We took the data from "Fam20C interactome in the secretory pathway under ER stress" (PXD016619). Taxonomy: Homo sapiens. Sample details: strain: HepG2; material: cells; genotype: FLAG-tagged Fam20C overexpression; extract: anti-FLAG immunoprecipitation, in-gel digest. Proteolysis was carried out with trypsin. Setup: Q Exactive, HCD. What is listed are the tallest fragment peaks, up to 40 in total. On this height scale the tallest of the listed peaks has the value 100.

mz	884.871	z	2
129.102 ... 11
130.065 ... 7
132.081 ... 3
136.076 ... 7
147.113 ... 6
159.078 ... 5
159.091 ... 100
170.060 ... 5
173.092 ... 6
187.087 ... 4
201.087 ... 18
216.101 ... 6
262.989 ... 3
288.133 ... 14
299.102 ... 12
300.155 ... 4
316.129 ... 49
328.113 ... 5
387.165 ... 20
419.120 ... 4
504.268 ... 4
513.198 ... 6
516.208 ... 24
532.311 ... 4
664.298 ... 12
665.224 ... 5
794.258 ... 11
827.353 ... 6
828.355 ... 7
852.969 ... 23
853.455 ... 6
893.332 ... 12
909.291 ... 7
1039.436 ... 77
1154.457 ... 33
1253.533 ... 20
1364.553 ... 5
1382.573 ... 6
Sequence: AEWEVDPDYC(+57.02)EEVK (0.99)
Modified residues: carbamidomethylation on C10
Elemental formula: C77H109N17O29S
Bonds covered: 9 of 13
Protein's organism: Homo sapiens
Precursor neutral mass: 1767.727 Da
Residues the ladder does not order: A1-E2, D8-Y9, E11-V13
Annotated peaks: [(129.102, "y1-H2O"), (136.076, "Imm-Y"), (147.113, "y1"), (159.091, "Imm-W"), (173.092, "a2"), (201.087, "b2"), (288.133, "int EW-CO"), (316.129, "int EW"), (328.113, "int DPD"), (387.165, "b3"), (419.120, "int C(+57.02)EE"), (504.268, "y4"), (516.208, "b4"), (664.298, "y5"), (665.224, "int PDYC(+57.02)E"), (827.353, "b7"), (828.355, "b7 13C"), (1039.436, "y8"), (1154.457, "y9"), (1253.533, "y10"), (1364.553, "y11-H2O"), (1382.573, "y11")]